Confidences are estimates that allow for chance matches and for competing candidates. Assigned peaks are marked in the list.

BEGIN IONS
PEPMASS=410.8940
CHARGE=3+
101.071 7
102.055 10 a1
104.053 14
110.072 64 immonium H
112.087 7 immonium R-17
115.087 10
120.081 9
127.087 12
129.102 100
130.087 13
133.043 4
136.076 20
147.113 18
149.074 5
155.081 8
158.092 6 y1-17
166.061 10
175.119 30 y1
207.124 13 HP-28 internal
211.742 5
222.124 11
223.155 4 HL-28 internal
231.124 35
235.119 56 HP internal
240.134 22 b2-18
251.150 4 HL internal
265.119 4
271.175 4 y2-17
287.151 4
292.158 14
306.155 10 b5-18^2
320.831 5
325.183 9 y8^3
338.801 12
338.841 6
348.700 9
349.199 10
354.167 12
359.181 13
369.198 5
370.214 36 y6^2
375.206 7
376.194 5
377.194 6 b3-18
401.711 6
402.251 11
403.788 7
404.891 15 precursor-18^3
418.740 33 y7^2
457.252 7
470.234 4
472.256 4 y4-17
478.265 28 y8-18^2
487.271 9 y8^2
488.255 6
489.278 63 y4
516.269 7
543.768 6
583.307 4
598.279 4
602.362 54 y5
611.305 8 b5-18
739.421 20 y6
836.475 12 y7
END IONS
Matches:
#1 EKHPHLSNLR [near certain, 99%]
Chemical formula: C53H87N19O15
Calculated mass: 1229.6629 Da
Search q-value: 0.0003
From protein: ATP-dependent RNA helicase DDX24 (Ddx24, Q9ESV0)
Taxon: Mus musculus
Neutral mass: 1229.660 Da

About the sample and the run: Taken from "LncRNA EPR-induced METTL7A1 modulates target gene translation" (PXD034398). Organism(s): Mus musculus. The protein sample was treated with trypsin for digestion. Data were collected on Q Exactive.